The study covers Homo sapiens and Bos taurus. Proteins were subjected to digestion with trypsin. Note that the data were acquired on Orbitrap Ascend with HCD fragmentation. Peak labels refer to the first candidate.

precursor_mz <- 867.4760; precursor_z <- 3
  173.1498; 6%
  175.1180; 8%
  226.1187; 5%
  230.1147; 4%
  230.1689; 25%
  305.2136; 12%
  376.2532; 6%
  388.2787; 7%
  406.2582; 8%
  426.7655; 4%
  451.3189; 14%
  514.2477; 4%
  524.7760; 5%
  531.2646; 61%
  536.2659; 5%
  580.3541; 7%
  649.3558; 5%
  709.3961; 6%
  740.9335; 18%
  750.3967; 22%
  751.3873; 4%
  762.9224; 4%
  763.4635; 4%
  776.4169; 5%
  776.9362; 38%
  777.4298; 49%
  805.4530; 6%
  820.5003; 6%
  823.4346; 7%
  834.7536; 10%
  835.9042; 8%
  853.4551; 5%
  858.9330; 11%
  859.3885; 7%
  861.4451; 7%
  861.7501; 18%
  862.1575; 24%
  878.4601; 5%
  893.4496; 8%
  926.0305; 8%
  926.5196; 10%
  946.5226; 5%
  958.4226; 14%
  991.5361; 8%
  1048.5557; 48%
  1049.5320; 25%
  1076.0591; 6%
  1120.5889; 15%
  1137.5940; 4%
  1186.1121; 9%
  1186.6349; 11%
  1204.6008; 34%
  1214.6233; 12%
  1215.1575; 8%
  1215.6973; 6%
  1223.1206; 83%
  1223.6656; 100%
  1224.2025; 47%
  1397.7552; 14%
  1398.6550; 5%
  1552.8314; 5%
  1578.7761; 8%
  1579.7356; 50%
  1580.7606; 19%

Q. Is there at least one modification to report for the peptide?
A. Yes, a TMTpro tag on the N-terminus, a TMTpro tag on K8 and a TMTpro tag on K14.

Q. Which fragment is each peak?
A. 451.3189 y1, 580.3541 y2, 709.3961 y3, 823.4346 y4, 1048.5557 y6, 524.7760 y6^2, 740.9335 y7^2, 805.4530 y8^2, 926.0305 y10^2, 406.2582 b1, 750.3967 b4, 878.4601 b5, 991.5361 b6, 1120.5889 b7, 776.9362 b8^2, 946.5226 b11^2, 305.2136 intact tag

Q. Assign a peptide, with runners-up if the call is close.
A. (tmtpro)-TTQDQLEK(tmtpro)PQNEEK(tmtpro)
Probability correct: 0.99

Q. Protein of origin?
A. cAMP-dependent protein kinase inhibitor beta (PKIB, Q9C010, Homo sapiens), residues 65 to 78.